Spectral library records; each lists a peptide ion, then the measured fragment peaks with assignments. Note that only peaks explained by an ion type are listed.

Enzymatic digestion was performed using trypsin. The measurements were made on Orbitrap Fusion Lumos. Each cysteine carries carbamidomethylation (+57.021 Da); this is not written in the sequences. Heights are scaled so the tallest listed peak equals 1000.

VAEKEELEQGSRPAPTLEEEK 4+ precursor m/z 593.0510
102.055	162 (immonium E)
129.102	433 (y1-H2O)
130.086	83 (y1-NH3)
143.118	245 (a2)
147.113	153 (y1)
171.112	193 (b2)
258.144	224 (y2-H2O)
259.092	64 (int(EE))
276.155	240 (y2)
387.185	195 (y3-H2O)
405.196	89 (y3)
458.223	64 (int(AEKE))
516.229	100 (y4-H2O)
534.239	137 (y4)
629.316	113 (y5-H2O)
647.321	94 (y5)
686.334	348 (b6)
712.361	99 (y13-H2O 2+)
748.374	111 (y6)
771.422	94 (a7)
799.415	206 (b7)
845.421	254 (y7)
897.947	69 (y16-H2O 2+)
928.454	113 (b8)
962.474	79 (y17-H2O 2+)
1013.510	105 (y9)
1295.650	156 (y12-H2O)
1313.666	976 (y12)
1423.717	88 (y13-H2O)
1424.700	438 (y13-NH3)
1441.724	1000 (y13)
1524.762	192 (b14)
1552.756	241 (y14-H2O)
1570.768	527 (y14)
1683.851	234 (y15)
1704.848	79 (b16-H2O)
1795.868	160 (y16-NH3)
1812.890	333 (y16)
1924.924	262 (y17-NH3)
1941.937	658 (y17)
2052.022	92 (y18-H2O)
2070.027	628 (y18)
2182.060	267 (y19-NH3)
2253.087	263 (y20-NH3)
2270.106	562 (y20)
Conf.: 0.99